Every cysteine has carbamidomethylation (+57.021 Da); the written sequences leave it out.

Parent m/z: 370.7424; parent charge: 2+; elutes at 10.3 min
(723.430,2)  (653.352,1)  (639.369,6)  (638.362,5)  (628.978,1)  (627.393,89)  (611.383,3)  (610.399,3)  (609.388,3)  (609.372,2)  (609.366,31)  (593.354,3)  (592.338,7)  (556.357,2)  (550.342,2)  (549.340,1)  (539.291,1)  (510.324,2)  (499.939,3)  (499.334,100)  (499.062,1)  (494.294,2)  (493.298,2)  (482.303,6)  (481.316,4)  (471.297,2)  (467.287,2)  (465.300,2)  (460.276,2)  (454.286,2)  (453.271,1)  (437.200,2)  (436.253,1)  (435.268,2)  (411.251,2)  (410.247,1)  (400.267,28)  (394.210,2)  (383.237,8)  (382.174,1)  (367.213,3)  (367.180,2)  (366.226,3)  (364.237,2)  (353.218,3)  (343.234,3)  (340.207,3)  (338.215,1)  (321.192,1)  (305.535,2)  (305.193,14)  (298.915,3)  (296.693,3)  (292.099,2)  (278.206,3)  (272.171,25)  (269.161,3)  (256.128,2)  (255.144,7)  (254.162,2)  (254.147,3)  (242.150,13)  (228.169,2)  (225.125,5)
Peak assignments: y2 272.171, y3 400.267, y4 499.334, y5 556.357, y6 627.393, b3 242.150, y2-H2O 254.162, y2-NH3 255.144, y3-NH3 383.237, b6-NH3 549.340, internal VK 228.169
Call: LAGVKPR (0.98)
PTMs: none
Calculated monoisotopic mass: 739.4705 Da
Mass error: -0.3 ppm
Explained intensity: 62%
Cleavages seen: 5 of 6
From protein: NAD(P)H-quinone reductase (CCNA_00279, A0A0H3C375)
Location: 159-165
Species: Caulobacter vibrioides
Cleavage: one end was not made by the enzyme
Residues the ladder does not order: P6-R7

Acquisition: The specimen is from Caulobacter vibrioides NA1000. Sample conditions: strain: NA1000; medium: PYE. Peptides were generated by digestion with trypsin. Spectrometer: timsTOF Pro.